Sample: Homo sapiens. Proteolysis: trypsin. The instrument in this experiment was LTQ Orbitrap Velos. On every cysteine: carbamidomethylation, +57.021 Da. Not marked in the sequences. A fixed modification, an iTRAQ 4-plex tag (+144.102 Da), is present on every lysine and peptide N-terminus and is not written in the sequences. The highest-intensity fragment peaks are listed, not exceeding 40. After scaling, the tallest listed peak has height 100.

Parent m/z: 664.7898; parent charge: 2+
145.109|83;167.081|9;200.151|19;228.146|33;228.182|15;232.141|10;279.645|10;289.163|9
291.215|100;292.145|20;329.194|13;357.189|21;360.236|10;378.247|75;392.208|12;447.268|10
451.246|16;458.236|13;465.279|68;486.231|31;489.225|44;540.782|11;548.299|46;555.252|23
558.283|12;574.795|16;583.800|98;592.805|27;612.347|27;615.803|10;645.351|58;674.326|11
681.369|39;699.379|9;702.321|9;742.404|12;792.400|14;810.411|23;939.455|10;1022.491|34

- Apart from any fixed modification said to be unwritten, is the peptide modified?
  Yes, this peptide has oxidation on M1 and phosphorylation on S4.

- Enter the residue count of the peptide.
  A total of 8 residues.

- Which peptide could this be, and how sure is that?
  M[Oxidation]EES[Phospho]FSSK, probability 98%

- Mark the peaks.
  whole tag at 145.109; y1 at 291.215; b1 at 292.145; b2-CH4SO at 357.189; y2-H2O at 360.236; y2 at 378.247; y3-H2O at 447.268; y3 at 465.279; b3-CH4SO at 486.231; y4 at 612.347; prec-H3PO4^2 at 615.803; y5-H3PO4 at 681.369; y6-H3PO4 at 810.411; y7-H3PO4 at 939.455

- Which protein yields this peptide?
  Lamina-associated polypeptide 2, isoforms beta/gamma (TMPO, P42167), residues 382 to 389.

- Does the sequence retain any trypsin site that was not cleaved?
  Count: 0.

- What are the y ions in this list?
  y1, y2, y3 and y4.